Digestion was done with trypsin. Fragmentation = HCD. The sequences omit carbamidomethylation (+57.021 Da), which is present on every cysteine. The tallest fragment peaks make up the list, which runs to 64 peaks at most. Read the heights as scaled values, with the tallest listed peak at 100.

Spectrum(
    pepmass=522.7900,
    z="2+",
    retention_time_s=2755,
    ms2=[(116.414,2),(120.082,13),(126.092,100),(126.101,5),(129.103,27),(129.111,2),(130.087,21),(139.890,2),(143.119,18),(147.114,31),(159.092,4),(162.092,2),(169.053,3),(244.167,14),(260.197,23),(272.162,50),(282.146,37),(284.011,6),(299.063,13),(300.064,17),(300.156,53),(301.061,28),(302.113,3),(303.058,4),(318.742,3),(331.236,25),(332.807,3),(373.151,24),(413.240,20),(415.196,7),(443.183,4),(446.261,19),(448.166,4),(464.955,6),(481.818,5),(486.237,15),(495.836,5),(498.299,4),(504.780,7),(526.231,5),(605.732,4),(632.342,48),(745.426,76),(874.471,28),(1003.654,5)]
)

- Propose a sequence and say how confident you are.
  1) [Acetyl]-KEIWDALK [probable]

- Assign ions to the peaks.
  {"y1+": 147.114, "y2+": 260.197, "y3+": 331.236, "y4+": 446.261, "y5+": 632.342, "y6+": 745.426, "y7+": 874.471, "b2+": 300.156, "b3+": 413.240, "y1-H2O+": 129.103, "y1-NH3+": 130.087, "b2-H2O+": 282.146, "a1+": 143.119, "a2+": 272.162, "internal WD": 302.113, "internal WDA": 373.151, "internal IWD": 415.196, "internal IWDA": 486.237, "Imm-W": 159.092}

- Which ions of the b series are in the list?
  b2 and b3.

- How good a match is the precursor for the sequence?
  Taking 522.7898 as the calculated m/z, the error equals +0.3 ppm.